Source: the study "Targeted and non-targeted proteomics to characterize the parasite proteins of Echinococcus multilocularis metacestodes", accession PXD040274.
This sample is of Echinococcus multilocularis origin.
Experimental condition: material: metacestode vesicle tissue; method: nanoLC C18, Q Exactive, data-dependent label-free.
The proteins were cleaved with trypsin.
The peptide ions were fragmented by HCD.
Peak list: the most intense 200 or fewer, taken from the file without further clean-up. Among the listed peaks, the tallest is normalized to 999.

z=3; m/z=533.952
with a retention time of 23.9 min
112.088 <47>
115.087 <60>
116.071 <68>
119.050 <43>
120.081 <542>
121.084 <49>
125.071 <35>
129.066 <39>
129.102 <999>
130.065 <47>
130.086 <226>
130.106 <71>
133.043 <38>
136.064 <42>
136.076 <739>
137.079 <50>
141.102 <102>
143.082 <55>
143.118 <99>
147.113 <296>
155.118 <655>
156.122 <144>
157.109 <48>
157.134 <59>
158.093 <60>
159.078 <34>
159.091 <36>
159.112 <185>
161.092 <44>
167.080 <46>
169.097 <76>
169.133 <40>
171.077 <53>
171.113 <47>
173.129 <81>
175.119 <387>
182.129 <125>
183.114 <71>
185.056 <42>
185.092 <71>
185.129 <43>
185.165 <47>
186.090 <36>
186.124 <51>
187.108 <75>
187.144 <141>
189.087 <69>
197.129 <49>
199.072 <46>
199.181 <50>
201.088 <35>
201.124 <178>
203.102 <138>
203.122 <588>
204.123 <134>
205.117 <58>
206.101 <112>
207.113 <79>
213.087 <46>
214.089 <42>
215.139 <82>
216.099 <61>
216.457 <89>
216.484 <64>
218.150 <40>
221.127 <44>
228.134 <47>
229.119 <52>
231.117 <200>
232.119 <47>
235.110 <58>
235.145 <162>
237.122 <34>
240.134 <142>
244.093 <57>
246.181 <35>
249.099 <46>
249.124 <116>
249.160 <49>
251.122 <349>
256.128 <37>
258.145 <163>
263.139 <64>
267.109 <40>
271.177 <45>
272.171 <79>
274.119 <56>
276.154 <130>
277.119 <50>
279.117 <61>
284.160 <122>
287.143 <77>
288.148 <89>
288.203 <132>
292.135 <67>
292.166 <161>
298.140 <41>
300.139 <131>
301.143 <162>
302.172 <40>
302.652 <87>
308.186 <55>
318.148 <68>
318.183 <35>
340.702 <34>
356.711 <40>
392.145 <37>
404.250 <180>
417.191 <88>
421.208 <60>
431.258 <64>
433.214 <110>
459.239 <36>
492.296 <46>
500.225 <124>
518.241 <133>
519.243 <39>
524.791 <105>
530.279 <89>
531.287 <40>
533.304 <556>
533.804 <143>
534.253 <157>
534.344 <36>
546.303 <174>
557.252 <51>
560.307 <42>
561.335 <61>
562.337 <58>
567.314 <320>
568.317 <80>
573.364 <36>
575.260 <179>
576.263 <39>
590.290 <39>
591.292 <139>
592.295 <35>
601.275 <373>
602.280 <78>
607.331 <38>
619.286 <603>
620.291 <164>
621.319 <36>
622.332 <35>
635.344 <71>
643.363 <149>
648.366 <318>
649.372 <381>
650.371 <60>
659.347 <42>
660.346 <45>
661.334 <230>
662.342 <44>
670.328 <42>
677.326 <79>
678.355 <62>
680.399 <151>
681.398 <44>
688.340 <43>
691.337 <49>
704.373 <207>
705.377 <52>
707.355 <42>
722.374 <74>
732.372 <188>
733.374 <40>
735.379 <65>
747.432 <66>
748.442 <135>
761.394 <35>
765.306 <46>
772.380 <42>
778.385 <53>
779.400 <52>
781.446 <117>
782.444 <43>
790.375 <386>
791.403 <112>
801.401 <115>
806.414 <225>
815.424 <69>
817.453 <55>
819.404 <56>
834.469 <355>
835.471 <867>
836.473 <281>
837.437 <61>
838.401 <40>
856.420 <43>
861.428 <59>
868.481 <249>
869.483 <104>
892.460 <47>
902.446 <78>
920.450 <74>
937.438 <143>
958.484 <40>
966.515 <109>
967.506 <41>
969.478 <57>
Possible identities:
- RMETTLSTLYKEK	99%
PTMs: none
Matched intensity: 32%
Bond coverage: 12 of 12
Neutral mass: 1598.834 Da
Residues the ladder does not order: none
Labelled peaks: 112.088 (R-NH3 immonium), 129.102 (y1-H2O), 130.086 (y1-NH3), 130.106 (y1-H2O iso1), 136.064 (b2-NH3++), 136.076 (Y immonium), 137.079 (Y immonium iso1), 147.113 (y1), 258.145 (y2-H2O), 276.154 (y2), 284.160 (y4++), 288.148 (b2), 301.143 (b5-H2O++), 302.172 (int(TLS)), 340.702 (y5++), 404.250 (y3), 417.191 (b3), 421.208 (int(YKE)), 500.225 (b4-H2O), 518.241 (b4), 519.243 (b4 iso1), 567.314 (y4), 568.317 (y4 iso1), 590.290 (b10-NH3++), 591.292 (a5), 592.295 (a5 iso1), 601.275 (b5-H2O), 602.280 (b5-H2O iso1), 619.286 (b5), 620.291 (b5 iso1), 680.399 (y5), 681.398 (y5 iso1), 704.373 (a6), 705.377 (a6 iso1), 722.374 (y12++), 732.372 (b6), 733.374 (b6 iso1), 781.446 (y6), 782.444 (y6 iso1), 791.403 (a7), 819.404 (b7), 868.481 (y7), 869.483 (y7 iso1), 892.460 (a8), 902.446 (b8-H2O), 920.450 (b8)
Probably mixed in: MFEDLGNSR [z=2] - 175.119 (y1), 279.117 (b2), 433.214 (y4), 546.303 (y5), 790.375 (y7), 937.438 (y8)